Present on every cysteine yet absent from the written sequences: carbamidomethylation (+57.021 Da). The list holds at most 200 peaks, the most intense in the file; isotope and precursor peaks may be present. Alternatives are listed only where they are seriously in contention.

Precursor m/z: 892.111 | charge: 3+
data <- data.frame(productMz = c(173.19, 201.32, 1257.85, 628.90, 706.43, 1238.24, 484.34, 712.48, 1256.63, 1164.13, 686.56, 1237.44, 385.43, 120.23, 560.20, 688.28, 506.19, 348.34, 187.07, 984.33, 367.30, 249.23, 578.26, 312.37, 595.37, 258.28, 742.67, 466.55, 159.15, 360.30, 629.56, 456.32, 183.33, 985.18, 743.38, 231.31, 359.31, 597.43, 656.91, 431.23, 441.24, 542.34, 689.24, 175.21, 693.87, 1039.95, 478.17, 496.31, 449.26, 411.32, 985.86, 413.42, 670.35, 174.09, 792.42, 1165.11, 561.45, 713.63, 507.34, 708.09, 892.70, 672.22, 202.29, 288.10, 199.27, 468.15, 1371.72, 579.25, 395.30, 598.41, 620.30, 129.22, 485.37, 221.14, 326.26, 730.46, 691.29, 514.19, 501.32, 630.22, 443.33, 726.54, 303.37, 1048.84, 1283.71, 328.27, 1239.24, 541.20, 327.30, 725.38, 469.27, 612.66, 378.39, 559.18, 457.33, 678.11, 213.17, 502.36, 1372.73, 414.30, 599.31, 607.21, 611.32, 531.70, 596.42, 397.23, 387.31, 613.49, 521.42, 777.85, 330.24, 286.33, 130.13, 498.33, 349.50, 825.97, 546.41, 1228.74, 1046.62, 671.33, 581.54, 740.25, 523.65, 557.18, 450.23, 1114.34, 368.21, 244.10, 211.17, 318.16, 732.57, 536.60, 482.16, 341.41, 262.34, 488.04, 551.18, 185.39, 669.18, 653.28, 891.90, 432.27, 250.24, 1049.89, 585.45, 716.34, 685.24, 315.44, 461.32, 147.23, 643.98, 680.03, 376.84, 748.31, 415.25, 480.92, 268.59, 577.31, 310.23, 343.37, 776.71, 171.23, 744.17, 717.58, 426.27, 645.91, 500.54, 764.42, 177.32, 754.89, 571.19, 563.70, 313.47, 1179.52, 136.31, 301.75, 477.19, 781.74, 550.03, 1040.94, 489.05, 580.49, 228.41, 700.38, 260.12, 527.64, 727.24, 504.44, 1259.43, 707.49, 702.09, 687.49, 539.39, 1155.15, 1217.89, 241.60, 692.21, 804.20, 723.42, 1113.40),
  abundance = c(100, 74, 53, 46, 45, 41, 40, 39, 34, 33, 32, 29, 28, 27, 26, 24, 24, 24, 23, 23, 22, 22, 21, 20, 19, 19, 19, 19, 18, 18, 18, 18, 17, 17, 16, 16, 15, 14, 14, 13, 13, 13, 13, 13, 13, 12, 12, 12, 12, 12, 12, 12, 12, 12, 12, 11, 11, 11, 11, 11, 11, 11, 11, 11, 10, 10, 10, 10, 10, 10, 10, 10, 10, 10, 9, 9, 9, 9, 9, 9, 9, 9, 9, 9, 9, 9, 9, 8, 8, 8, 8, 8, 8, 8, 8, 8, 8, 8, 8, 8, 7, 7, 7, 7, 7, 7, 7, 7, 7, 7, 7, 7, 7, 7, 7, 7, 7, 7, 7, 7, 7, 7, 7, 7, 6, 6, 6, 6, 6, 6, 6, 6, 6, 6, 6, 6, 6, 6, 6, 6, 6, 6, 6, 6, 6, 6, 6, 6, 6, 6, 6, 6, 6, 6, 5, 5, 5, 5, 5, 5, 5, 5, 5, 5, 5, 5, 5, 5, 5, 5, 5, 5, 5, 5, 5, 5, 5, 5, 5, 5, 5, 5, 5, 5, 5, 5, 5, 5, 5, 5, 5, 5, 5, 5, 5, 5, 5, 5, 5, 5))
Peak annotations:
175.21: y(1)+ +R
312.37: y(2)+ +H
411.32: y(3)+ +V
466.55: y(8)++
1046.62: y(9)+ +D
1256.63: y(11)+ +PI
628.90: y(11)++
1371.72: y(12)+ +D
686.56: y(12)++
792.42: y(14)++ +VI
1048.84: y(18)++
1237.44: y(21)++ +FTE
201.32: b(2)+ +TV
348.34: b(3)+ +F
449.26: b(4)+ +T
578.26: b(5)+ +E
706.43: b(6)+ +Q
431.23: b(4)-H2O+
173.19: a(2)+
120.23: imm(F)
159.15: imm(W)
579.25: b(5)+ 13C
707.49: b(6)+ 13C
1372.73: y(12)+ 13C
Candidate peptides:
1. TVFTEQPTWVIDPIDGTTNFVHR with an M+1 precursor [45%]
2. TVFTEQPTWVIDPIDGTTN[Deamidated]FVHR [10%]
3. TVFTEQ[Deamidated]PTWVIDPIDGTTNFVHR [10%]

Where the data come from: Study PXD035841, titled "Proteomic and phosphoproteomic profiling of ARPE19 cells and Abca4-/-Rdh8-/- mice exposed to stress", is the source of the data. The study covers Homo sapiens and Mus musculus. Sample conditions: genotype: Abca4-/-Rdh8-/- double knockout; material: retina. The digestion used trypsin. MS/MS on Orbitrap Fusion Lumos, fragmentation by HCD. MS2 resolution: low (0.5 m/z tolerance).